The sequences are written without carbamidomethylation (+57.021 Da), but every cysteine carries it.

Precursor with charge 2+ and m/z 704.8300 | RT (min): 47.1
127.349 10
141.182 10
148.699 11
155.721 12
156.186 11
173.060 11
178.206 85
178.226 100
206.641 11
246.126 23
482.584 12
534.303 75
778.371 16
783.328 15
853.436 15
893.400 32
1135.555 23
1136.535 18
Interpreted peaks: 534.303 is y(4), 778.371 is y(6) +ED, 893.400 is y(7) +D, 1135.555 is y(8) +K[+114.0429], 246.126 is a(2)
Likeliest peptide: CLK[+114.0429]DEDPYVR, 90%
PTMs: a diglycine remnant of ubiquitin on K3; Error: +0.1 ppm; Intensity explained: 34%; Backbone bonds with an ion: 4 of 9; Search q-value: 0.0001; Neutral mass: 1407.645 Da; Order taken from the database: C1-L2, E5-D6, P7-R10

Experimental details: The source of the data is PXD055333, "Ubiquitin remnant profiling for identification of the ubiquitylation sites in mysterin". In terms of species, the sample is from Homo sapiens. Conditions of this sample: strain: HEK293T; material: cells; genotype: mysterin RZ finger mutant (H4509A) overexpression; extract: K-ε-GG ubiquitin remnant peptide enrichment. Peptides were generated by digestion with trypsin. Measured on Orbitrap Fusion Lumos (HCD).